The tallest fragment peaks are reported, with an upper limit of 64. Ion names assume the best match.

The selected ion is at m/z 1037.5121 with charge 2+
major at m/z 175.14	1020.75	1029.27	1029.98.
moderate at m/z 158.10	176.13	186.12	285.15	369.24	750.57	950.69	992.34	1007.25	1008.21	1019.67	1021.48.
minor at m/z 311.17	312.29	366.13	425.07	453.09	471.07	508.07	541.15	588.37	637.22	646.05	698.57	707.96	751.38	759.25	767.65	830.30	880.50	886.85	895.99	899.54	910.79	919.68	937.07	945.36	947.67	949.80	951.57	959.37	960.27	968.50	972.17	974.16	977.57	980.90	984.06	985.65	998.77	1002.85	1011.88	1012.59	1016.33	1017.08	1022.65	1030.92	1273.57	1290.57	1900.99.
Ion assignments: 175.14 y1 +R | 369.24 y3 +GH | 880.50 y7 | 646.05 y10++ +C(cam)YS | 186.12 b2 +NA | 285.15 b3 +V | 541.15 b6 +NAA | 1273.57 y10-NH3 | 453.09 b5-NH3 | 950.69 b17++ or y8-NH3
Putative IDs: {"NAVNAANEC(cam)YSINKRGHR": "99%"}
Modified residues: carbamidomethylation on C9 | Formula: C84H136N32O28S | Mass error: +8.4 ppm | Explained intensity: 20% | Cleavages seen: 7 of 17 | Residues the ladder does not order: N1-A2, N4-A6, N7-E8, C9-S11, I12-R15, G16-H17

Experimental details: Sample organism: Sus scrofa domesticus. Recorded for this sample: strain: Duroc; material: seminal plasma extracellular vesicles; method: nano-LC C18, Orbitrap Fusion Lumos, positive mode, data-dependent acquisition. The proteins had been digested by trypsin. Fragmentation method: HCD. Fragment tolerance: 0.5 m/z.